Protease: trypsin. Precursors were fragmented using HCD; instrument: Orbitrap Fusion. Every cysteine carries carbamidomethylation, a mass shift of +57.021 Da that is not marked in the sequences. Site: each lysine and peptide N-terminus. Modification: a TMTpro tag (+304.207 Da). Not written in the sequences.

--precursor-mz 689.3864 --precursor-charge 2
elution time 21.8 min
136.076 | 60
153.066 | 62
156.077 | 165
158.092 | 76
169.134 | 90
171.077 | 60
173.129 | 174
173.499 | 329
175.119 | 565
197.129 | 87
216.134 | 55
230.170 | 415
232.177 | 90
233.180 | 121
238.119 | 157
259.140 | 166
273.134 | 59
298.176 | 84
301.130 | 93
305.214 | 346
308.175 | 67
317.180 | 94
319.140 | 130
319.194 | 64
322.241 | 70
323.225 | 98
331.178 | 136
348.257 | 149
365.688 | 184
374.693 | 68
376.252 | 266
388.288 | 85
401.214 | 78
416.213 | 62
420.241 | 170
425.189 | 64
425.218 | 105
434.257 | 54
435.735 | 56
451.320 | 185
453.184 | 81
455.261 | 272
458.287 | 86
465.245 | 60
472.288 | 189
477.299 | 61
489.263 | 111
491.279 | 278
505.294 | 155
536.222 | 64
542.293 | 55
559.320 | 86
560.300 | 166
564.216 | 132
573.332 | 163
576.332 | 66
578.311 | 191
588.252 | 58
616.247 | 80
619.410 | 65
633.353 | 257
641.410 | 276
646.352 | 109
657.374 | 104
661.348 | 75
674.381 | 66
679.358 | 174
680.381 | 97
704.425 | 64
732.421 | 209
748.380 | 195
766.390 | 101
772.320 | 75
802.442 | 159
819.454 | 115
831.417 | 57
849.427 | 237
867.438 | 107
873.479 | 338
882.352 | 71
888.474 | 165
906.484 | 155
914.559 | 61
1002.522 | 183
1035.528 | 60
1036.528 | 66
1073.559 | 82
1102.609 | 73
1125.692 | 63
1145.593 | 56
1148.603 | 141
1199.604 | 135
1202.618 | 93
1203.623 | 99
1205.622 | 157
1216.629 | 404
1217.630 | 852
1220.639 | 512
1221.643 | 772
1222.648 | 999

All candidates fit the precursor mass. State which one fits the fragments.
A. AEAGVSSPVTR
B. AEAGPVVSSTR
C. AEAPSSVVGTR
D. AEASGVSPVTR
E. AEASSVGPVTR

Choose A, AEAGVSSPVTR. Matching the b and y ions to the spectrum gives 15 for A, 9 for B, 8 for C, 12 for D and 10 for E.

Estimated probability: 99%
Assigned peaks:
m/z 175.119: y1
m/z 305.214: intact tag
m/z 873.479: y9
m/z 455.261: y4-NH3
m/z 376.252: b1
m/z 633.353: b4
m/z 732.421: b5
m/z 472.288: y4
m/z 1002.522: y10
m/z 259.140: y2-NH3
m/z 888.474: b7-H2O
m/z 802.442: y8
m/z 505.294: b2
m/z 906.484: b7
m/z 348.257: a1
m/z 819.454: b6
m/z 646.352: y6
m/z 680.381: precursor-H2O++
m/z 559.320: y5
m/z 298.176: internal-PVT
m/z 158.092: y1-NH3
m/z 1102.609: b9
m/z 576.332: b3
m/z 704.425: a5
m/z 477.299: a2
m/z 542.293: y5-NH3